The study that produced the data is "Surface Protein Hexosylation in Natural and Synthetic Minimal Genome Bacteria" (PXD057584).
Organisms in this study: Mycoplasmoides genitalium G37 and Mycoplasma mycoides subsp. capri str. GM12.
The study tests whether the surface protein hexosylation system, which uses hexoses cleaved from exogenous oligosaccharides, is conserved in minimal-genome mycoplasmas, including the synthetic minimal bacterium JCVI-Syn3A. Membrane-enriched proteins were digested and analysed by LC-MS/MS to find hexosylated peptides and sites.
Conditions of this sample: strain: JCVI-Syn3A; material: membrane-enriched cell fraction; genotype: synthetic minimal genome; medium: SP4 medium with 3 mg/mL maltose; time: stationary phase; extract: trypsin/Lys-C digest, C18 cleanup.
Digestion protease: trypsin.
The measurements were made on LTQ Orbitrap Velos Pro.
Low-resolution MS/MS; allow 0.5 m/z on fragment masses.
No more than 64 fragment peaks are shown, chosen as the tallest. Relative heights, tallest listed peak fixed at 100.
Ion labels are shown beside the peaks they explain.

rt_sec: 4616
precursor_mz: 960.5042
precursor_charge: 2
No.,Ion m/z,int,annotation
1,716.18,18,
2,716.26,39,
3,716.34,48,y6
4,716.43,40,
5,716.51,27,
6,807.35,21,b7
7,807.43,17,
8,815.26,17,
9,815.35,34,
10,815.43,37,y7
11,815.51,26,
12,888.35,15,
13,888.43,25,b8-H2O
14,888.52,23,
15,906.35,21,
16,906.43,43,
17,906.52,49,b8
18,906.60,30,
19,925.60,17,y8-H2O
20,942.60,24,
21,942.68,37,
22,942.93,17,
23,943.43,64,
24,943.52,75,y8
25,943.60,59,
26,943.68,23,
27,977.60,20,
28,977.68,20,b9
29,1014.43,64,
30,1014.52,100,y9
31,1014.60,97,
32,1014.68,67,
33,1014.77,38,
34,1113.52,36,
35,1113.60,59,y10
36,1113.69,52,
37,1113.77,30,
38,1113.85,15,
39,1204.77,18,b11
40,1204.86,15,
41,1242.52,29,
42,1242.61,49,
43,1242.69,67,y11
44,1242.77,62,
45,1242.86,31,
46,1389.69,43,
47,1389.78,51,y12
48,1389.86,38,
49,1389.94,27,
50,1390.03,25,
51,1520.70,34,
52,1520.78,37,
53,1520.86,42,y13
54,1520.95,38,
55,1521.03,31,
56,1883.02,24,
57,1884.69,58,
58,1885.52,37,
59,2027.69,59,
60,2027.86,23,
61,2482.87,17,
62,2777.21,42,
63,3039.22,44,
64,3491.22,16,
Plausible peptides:
1. KGTIMFEVAQVNEQVAR, probability 99%
Theoretical neutral mass: 1918.9935 Da
Precursor error: +0.2 ppm
Source protein: Large ribosomal subunit protein uL16 (rplP, Q6MSN2)
Protein positions: 99-115